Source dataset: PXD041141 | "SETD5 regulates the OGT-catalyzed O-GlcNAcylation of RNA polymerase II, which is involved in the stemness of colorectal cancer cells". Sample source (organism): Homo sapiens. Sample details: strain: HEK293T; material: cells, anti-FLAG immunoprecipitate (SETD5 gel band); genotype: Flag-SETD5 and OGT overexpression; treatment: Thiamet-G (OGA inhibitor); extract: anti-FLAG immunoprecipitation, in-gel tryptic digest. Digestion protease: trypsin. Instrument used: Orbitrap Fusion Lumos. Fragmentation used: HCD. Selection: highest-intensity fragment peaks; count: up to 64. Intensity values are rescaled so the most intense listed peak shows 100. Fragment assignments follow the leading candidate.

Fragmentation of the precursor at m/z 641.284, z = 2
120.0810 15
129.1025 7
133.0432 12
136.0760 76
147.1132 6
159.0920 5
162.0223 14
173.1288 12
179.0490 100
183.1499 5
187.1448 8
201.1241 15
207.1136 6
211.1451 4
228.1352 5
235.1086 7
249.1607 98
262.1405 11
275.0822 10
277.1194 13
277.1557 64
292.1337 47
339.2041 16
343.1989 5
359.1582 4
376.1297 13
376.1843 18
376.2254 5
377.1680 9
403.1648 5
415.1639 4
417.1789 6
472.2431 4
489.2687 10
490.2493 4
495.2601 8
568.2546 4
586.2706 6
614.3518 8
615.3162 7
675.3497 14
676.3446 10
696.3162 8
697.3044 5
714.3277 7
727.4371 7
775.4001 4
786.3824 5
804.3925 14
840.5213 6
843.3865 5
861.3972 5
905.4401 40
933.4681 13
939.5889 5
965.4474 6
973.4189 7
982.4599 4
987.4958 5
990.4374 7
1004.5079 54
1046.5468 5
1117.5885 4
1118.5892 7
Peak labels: 179.0490 = y1 +C(cam), 292.1337 = y2 +L, 275.0822 = b2 +C(cam)N, 376.1297 = b3 +T, 586.2706 = b5 +PL, 714.3277 = b6 +Q, 861.3972 = b7 +F, 990.4374 = b8 +E, 403.1648 = y3-H2O, 696.3162 = b6-H2O, 697.3044 = b6-NH3, 843.3865 = b7-H2O, 973.4189 = b8-NH3, 133.0432 = a1, 339.2041 = internal PLQ, 615.3162 = internal PLQFE, 120.0810 = immonium F
Suggested sequence: C(cam)NTPLQFELC(cam) (99%)
Modified residues: carbamidomethylation on C1 and carbamidomethylation on C10; Molecular formula: C54H84N14O18S2; Monoisotopic mass: 1280.5529 Da; Cleavages seen: 7 of 9; Protein match: Histone-lysine N-methyltransferase SETD5 (SETD5, Q9C0A6); Protein's organism: Homo sapiens; Observed mass: 1280.553 Da